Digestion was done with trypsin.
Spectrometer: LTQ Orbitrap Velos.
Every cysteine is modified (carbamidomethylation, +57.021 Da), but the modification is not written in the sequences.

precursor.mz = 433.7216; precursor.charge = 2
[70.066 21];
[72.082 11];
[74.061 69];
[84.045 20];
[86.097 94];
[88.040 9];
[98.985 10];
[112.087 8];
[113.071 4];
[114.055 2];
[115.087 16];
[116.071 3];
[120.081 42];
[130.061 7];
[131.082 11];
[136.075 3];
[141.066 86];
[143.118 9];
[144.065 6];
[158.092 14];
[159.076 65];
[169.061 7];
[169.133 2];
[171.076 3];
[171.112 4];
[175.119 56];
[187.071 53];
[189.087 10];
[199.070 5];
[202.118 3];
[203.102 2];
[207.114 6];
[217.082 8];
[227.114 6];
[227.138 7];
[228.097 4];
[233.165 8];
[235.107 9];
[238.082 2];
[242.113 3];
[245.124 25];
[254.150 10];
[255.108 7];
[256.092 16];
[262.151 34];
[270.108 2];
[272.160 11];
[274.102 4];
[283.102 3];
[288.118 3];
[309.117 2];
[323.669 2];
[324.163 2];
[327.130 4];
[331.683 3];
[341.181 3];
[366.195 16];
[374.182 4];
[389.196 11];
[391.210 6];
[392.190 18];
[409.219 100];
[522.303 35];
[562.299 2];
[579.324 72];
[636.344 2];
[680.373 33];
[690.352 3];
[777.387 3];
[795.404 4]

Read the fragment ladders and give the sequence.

The precursor ion (m/z 433.7216, charge 2+) has a neutral mass of 865.429 Da.

The y series is read from the C-terminus and starts from water plus a proton (19.018):
y1 175.119: +156.101 = R
y2 262.151: +87.032 = S
y3 409.219: +147.068 = F
y4 522.303: +113.084 = L/I
y5 579.324: +57.021 = G
y6 680.373: +101.049 = T
y7 795.404: +115.031 = D
MH+ exceeds the last y ion by 71.03, corresponding to A

b ions, from the N-terminus, starting at a proton (1.007):
b? 187.071: +186.064 = a mass that would fit W, or A + D, or E + G
b? 288.118: +101.047 = T

The matching sequence is ADTGLFSR, which has a calculated mass of 865.429 Da. The ladders do not distinguish L from I.

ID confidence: 0.99
Fragment annotation:
  175.119 y1
  262.151 y2
  409.219 y3
  522.303 y4
  579.324 y5
  680.373 y6
  795.404 y7
  187.071 b2
  288.118 b3
  158.092 y1-17
  245.124 y2-17
  391.210 y3-18
  392.190 y3-17
  562.299 y5-17
  331.683 y6-18(2+)
  777.387 y7-18
  389.196 y7-18(2+)
  169.061 b2-18
  270.108 b3-18
  327.130 b4-18
  159.076 a2
  143.118 GL-28 internal
  171.112 GL internal
  189.087 DT-28 internal
  199.070 DT-18 internal
  207.114 FS-28 internal
  217.082 DT internal
  235.107 FS internal
  254.150 TGL-18 internal
  256.092 DTG-18 internal
  272.160 TGL internal
  274.102 DTG internal
  74.061 imm T
  86.097 imm L/I
  88.040 imm D
  112.087 imm R-17
  120.081 imm F